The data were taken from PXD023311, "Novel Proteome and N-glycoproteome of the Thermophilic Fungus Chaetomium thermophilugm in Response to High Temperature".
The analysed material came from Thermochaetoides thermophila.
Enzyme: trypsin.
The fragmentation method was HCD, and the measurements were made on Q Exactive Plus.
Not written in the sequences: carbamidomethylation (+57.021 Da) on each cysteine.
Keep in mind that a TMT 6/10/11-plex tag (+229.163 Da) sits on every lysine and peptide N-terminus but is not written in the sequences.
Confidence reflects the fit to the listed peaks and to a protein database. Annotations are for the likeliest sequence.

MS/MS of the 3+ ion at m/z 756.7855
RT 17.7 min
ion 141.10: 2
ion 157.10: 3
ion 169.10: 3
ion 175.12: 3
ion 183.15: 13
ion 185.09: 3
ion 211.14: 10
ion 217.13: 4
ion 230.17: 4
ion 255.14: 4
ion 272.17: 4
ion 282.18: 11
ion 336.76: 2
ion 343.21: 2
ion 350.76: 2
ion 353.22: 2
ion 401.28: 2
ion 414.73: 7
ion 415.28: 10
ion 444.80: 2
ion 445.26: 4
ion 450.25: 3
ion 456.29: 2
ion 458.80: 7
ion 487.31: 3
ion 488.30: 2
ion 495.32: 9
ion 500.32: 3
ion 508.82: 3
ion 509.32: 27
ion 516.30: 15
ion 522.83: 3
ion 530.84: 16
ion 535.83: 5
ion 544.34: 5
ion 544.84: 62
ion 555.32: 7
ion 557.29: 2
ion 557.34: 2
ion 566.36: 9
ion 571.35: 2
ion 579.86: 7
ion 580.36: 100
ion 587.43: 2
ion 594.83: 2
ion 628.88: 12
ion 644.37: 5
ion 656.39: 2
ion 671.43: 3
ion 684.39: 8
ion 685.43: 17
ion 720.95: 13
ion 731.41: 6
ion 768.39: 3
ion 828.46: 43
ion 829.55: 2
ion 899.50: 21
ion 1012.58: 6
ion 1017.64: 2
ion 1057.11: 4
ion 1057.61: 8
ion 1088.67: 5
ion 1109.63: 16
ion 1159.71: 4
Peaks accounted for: 580.36 b7++, 544.84 b6++, 828.46 y8+, 509.32 b5++, 899.50 y9+, 685.43 b9++, 1109.63 y11+, 720.95 b10++, 183.15 int PI-CO, 628.88 b8++, 282.18 int API, 211.14 int PI, 415.28 b3++, 414.73 y8++, 555.32 y11++, 458.80 b4++, 731.41 y7+, 1012.58 y10+, 535.83 b6-H2O++, 644.37 y6+, 1088.67 b6+, 255.14 y2-NH3+, 230.17 cleaved tag, 1159.71 b7+, 272.17 y2+, 500.32 b5-H2O++, 185.09 int PS, 450.25 y9++, 175.12 y1+, 157.10 int PS-CO, 169.10 int AP, 1017.64 b5+, 571.35 b7-H2O++, 587.43 b1+, 343.21 y3+, 456.29 y4+, 557.34 y5+, 350.76 b2++, 557.29 int PSSTLA, 141.10 int AP-CO, 829.55 b3+, 353.22 int AAPI
Candidate sequences: {"KLESTAAPIAPSSTLAPR": "fairly high, 90%"}
PTMs: only the fixed ones
Elemental formula: C95[13C]8H176N24[15N]2O30
Theoretical neutral mass: 2267.3255 Da
Mass error: +4.0 ppm
Intensity explained: 80%
Bonds covered: 17 of 17
From protein: Endonuclease (CTHT_0069470, G0SHB9)
Position in protein: 39-56
Species: Chaetomium thermophilum
Stretches of unproven order: none